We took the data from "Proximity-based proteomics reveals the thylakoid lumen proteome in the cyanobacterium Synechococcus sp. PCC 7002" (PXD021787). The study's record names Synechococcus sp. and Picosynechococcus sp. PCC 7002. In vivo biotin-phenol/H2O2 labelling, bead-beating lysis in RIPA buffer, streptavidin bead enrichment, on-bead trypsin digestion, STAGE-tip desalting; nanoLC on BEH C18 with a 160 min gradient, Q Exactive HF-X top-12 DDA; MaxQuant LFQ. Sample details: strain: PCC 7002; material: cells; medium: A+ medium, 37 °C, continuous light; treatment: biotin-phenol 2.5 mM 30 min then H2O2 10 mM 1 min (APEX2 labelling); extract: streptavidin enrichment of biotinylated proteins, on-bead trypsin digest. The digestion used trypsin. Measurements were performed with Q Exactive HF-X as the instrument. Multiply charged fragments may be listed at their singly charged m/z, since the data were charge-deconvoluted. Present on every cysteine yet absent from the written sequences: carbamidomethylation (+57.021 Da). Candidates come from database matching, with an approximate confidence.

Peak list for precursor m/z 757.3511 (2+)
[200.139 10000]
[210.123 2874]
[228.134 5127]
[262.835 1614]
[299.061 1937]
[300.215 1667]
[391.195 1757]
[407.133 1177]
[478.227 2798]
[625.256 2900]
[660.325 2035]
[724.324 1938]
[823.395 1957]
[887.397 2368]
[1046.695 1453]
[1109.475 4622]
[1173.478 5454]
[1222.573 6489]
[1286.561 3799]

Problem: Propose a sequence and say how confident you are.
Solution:
- QVLGNDYVM[Oxidation]SSER (very strong, 99%)

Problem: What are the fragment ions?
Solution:
- a(2), 200.139
- b(2)-H2O, 210.123
- b(2), 228.134
- y(3), 391.195
- y(4), 478.227
- y(5), 625.256
- y(6)-CH4SO, 660.325
- y(6), 724.324
- y(7)-CH4SO, 823.395
- y(7), 887.397
- y(10)-CH4SO, 1109.475
- y(10), 1173.478
- y(11)-CH4SO, 1222.573
- y(11), 1286.561

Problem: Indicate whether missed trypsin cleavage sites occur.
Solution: Zero missed sites.

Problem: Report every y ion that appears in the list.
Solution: y3, y4, y5, y6, y7, y10 and y11.

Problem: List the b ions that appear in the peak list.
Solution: b2.